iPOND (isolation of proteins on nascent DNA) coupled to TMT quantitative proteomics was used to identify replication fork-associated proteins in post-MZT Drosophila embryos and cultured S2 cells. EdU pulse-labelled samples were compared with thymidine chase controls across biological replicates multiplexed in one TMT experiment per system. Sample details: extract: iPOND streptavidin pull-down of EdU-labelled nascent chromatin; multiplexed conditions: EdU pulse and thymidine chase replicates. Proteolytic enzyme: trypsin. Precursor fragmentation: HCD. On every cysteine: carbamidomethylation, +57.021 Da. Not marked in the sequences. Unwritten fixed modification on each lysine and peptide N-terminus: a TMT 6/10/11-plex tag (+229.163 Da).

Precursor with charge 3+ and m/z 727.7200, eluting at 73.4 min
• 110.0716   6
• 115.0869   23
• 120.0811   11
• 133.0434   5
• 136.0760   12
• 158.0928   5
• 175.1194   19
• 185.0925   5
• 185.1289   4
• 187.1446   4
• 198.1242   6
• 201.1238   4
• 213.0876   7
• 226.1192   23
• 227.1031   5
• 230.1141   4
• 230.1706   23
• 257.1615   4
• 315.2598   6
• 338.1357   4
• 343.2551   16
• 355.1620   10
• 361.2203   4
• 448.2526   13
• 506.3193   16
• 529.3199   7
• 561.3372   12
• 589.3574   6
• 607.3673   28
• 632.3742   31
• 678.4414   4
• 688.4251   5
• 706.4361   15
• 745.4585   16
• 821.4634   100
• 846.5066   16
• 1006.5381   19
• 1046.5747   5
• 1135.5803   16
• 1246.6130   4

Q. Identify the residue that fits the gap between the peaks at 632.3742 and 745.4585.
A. The gap equals 113.0843 and corresponds to leucine or isoleucine (L/I), which has a residue mass of 113.0841.

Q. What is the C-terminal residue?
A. Arginine, i.e. R.

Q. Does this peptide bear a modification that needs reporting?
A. No, none to report.

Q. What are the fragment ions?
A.
175.1194	y1 +R
361.2203	y3 +SV
448.2526	y4 +S
561.3372	y5 +L
632.3742	y6 +A
745.4585	y7 +I
846.5066	y8 +T
1006.5381	y9 +C
1135.5803	y10 +E
343.2551	b1 +L
506.3193	b2 +Y
607.3673	b3 +T
706.4361	b4 +V
821.4634	b5 +D
1046.5747	b7 +PQ
158.0928	y1-NH3
257.1615	y2-NH3
1246.6130	y11-NH3
589.3574	b3-H2O
688.4251	b4-H2O
315.2598	a1
678.4414	a4
185.0925	internal-DP-CO
185.1289	internal-IA
198.1242	internal-PQ-CO
201.1238	internal-TV
213.0876	internal-DP
226.1192	internal-PQ
355.1620	internal-PQE
133.0434	imm(C(cam))
136.0760	imm(Y)
230.1706	whole tag

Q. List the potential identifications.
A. {"LYTVDPQECTIALSSVR": "99%"}

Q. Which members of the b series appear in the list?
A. b1, b2, b3, b4, b5 and b7.

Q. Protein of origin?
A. Trailer hitch, isoform H (tral, M9PF20), residues 26 to 42.

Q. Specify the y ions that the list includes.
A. y1, y3, y4, y5, y6, y7, y8, y9 and y10.

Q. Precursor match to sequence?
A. The error is +1.4 ppm, given a calculated m/z of 727.7189.